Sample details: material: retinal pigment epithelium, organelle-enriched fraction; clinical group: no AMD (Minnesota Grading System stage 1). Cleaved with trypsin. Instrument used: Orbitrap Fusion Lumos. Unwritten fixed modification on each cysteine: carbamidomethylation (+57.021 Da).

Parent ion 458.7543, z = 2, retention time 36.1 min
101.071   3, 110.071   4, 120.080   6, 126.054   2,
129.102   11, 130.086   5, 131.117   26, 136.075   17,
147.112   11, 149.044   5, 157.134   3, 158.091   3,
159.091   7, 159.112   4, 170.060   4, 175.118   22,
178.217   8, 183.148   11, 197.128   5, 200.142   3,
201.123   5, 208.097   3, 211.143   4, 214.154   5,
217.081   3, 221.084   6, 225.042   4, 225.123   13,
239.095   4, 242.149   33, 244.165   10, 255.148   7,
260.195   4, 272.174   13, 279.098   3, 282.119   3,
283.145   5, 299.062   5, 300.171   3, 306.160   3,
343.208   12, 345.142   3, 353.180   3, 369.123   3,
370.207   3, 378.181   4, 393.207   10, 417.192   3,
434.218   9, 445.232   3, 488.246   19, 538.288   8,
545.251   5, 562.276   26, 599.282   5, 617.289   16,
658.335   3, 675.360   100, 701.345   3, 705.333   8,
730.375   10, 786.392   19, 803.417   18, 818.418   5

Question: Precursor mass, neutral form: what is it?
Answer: M = (m/z − 1.00728) × 2 = 915.494 Da.

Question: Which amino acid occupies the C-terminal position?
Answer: Arginine, written R.

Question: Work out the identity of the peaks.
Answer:
101.071: immonium Q
158.091: y1-17
175.118: y1
214.154: a2
225.123: b2-17
242.149: b2
306.160: y2
370.207: internal-QLQ
417.192: y3-17
434.218: y3
545.251: y4-17
562.276: y4
658.335: y5-17
675.360: y5
786.392: y6-17
803.417: y6

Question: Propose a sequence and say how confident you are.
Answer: LQLQQMR
Certainty: 0.99